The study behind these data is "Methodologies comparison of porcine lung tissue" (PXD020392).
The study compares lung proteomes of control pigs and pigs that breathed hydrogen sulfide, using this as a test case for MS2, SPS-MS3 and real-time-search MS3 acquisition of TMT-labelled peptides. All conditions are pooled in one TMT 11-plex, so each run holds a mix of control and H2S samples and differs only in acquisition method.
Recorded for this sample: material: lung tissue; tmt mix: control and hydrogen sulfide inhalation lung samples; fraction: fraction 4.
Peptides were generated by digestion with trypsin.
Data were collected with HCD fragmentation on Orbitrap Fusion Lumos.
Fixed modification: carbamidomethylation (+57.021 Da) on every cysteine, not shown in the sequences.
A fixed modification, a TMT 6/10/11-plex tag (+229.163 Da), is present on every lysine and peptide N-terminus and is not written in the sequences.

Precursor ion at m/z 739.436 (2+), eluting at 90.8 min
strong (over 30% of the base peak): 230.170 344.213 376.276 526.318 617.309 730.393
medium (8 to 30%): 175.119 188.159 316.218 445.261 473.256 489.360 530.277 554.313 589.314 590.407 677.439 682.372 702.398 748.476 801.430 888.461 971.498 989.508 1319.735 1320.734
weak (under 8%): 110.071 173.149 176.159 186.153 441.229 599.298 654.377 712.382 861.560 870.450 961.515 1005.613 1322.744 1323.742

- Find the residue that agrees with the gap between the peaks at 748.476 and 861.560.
  They sit 113.084 apart, and that matches leucine or isoleucine (L/I) (residue mass 113.084).

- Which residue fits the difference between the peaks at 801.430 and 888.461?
  Observed 87.031, residue mass 87.032, matched to serine (S).

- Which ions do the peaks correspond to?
  cleaved tag = 230.170 | b4 = 617.309 | y1 = 376.276 | b5 = 730.393 | b1 = 344.213 | b6 = 801.430 | b2 = 473.256 | y4 = 677.439 | a5 = 702.398 | a4 = 589.314 | a2 = 445.261 | y5 = 748.476 | b3 = 530.277 | b7 = 888.461 | y2 = 489.360 | y3 = 590.407 | a1 = 316.218 | b8-H2O = 971.498 | b8 = 989.508 | y8 = 1005.613 | b4-H2O = 599.298 | b7-H2O = 870.450 | y6 = 861.560 | b5-H2O = 712.382 | a8 = 961.515

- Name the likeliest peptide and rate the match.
  NEGSLASTLK
Certainty: secure
Alternatives: none close

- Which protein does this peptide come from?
  Vacuolar ATPase assembly factor VMA21 (VMA21, A0A8D1TFE1), residues 185 to 194.